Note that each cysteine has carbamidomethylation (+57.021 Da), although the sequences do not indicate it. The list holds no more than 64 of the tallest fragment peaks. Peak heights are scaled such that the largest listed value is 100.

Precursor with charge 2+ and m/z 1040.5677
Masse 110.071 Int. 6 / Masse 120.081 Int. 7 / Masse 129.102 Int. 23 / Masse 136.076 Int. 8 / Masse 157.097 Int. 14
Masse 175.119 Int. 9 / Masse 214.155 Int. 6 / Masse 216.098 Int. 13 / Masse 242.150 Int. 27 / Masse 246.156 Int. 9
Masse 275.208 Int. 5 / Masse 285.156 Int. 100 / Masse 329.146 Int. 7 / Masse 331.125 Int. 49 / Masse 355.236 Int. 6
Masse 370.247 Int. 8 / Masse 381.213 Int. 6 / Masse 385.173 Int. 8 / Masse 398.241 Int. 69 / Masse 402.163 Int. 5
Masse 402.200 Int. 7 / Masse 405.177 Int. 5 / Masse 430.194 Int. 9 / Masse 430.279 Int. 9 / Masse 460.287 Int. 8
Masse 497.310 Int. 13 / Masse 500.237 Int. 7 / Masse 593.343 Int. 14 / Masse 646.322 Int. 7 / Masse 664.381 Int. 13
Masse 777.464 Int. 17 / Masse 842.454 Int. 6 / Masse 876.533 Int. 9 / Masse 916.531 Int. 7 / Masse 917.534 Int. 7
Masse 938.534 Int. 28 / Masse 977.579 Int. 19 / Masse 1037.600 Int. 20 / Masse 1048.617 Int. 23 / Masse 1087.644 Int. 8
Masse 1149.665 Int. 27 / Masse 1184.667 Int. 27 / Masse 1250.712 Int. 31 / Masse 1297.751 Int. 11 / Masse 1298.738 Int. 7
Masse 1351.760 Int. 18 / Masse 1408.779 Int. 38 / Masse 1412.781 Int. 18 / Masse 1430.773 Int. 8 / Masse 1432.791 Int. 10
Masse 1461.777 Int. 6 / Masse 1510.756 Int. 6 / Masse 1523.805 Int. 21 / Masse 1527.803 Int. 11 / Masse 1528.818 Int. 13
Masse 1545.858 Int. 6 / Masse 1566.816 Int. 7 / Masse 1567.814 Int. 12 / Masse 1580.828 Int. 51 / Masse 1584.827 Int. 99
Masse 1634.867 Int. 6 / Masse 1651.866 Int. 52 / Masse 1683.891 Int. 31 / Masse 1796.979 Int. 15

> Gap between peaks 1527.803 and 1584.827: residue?
The separation is 57.024, consistent with glycine (G) at residue mass 57.021.

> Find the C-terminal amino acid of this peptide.
The residue is lysine (K).

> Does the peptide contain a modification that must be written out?
Yes, record acetylation on the N-terminus.

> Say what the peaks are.
imm(F) (120.081), y1-18 (129.102), y2 (275.208), int QLVG (398.241), y15^2 (842.454), y8 (938.534), y9 (1037.600), y10 (1184.667), y11 (1297.751), y11 iso1 (1298.738), y12 (1412.781), y13 (1527.803), y13 iso1 (1528.818), y14-18 (1566.816), y14-17 (1567.814), y14 (1584.827), y15 (1683.891), y16 (1796.979)

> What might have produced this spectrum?
[Acetyl]-IQLVGDDLFVTNTSFLKK
Estimated confidence: high
Alternatives: none found

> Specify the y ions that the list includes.
y2, y8, y9, y10, y11, y12, y13, y14, y15 and y16.